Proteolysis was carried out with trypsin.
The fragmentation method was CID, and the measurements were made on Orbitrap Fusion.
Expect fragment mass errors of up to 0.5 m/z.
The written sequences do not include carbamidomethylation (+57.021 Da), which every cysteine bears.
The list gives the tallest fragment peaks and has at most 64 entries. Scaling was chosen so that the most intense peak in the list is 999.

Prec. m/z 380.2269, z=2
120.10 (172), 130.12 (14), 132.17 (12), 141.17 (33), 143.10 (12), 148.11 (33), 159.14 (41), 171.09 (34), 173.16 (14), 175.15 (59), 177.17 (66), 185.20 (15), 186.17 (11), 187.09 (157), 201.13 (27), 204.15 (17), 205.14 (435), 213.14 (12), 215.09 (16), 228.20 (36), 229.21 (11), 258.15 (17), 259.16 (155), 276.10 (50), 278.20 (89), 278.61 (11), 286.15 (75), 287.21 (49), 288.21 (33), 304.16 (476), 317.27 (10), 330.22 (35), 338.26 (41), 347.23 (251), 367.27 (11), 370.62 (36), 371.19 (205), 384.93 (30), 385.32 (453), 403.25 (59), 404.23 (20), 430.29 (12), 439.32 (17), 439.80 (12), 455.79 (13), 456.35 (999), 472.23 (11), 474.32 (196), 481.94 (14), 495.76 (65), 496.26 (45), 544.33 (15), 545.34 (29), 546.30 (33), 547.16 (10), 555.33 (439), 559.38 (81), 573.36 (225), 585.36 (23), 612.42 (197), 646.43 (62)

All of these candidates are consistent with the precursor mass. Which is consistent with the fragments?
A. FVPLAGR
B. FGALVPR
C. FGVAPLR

Answer: C

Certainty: 99%
Fragment matches:
| m/z | ion |
|---|---|
| 175.15 | y1 |
| 288.21 | y2 |
| 385.32 | y3 |
| 456.35 | y4 |
| 555.33 | y5 |
| 278.20 | y5++ |
| 612.42 | y6 |
| 205.14 | b2 |
| 304.16 | b3 |
| 585.36 | b6 |
| 187.09 | b2-H2O |
| 286.15 | b3-H2O |
| 177.17 | a2 |
| 347.23 | a4 |
| 371.19 | prec-H2O++ |